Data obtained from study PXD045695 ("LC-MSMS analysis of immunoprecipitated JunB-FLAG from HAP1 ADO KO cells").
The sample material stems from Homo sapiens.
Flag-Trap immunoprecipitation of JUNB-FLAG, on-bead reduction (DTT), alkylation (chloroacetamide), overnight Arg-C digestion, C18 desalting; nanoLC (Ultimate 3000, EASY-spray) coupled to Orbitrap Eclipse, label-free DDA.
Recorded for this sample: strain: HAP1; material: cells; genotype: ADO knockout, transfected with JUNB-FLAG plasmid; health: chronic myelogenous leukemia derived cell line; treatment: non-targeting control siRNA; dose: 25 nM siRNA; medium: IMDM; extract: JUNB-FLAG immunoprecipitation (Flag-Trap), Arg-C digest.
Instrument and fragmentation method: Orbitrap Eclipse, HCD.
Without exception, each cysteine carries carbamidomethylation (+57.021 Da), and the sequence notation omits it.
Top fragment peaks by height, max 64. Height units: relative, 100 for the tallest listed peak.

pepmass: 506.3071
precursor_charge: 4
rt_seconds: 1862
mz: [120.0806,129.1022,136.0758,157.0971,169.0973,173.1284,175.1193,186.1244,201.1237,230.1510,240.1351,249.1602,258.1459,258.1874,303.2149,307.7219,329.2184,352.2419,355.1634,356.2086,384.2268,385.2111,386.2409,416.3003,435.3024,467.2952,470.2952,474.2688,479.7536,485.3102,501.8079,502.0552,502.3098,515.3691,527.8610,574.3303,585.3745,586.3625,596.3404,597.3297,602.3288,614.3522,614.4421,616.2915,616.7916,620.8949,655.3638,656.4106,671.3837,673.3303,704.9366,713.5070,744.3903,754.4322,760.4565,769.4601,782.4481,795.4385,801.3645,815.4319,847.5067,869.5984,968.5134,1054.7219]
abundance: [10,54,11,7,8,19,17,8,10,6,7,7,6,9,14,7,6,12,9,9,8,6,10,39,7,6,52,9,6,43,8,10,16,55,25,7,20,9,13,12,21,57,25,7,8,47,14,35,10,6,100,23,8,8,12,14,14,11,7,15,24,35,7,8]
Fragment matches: internal VG-CO 129.1022, internal VG 157.0971, internal PA 169.0973, internal TV-CO 173.1284, y1 175.1193, internal GK 186.1244, internal TV 201.1237, b2 230.1510, internal PAA 240.1351, internal TVG 258.1459, y4++ 258.1874, y2 303.2149, y5++ 307.7219, b3 329.2184, y10+++ 352.2419, internal PAAD 355.1634, b7++ 356.2086, b12+++ 385.2111, b4 386.2409, y3 416.3003, y8++ 435.3024, b5-H2O 467.2952, y14+++ 470.2952, b5 485.3102, precursor-H2O++++ 501.8079, precursor-NH3++++ 502.0552, precursor-NH3++++ 13C 502.3098, y4 515.3691, y10++ 527.8610, y11++ 585.3745, a6 586.3625, b6-H2O 596.3404, b6-NH3 597.3297, b6 614.3522, y5 614.4421, y12++ 620.8949, b14++ 655.3638, y13++ 656.4106, y14++ 704.9366, y6 713.5070, b16++ 754.4322, y15-H2O++ 760.4565, y15++ 769.4601, b8 782.4481, y17++ 847.5067, y8 869.5984, b10 968.5134, y10 1054.7219
Top candidate: KTVGVEPAADGKGVVVVIKR
Est. probability: 99%
Next best: none in contention
Chemical formula: C90H160N26O26
Theoretical neutral mass: 2021.1997 Da
Intensity explained: 86%
Bonds covered: 16 of 19
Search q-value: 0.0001
Species: Homo sapiens
Observed mass: 2021.199 Da
Stretches of unproven order: K1-T2, G11-K12, G13-V14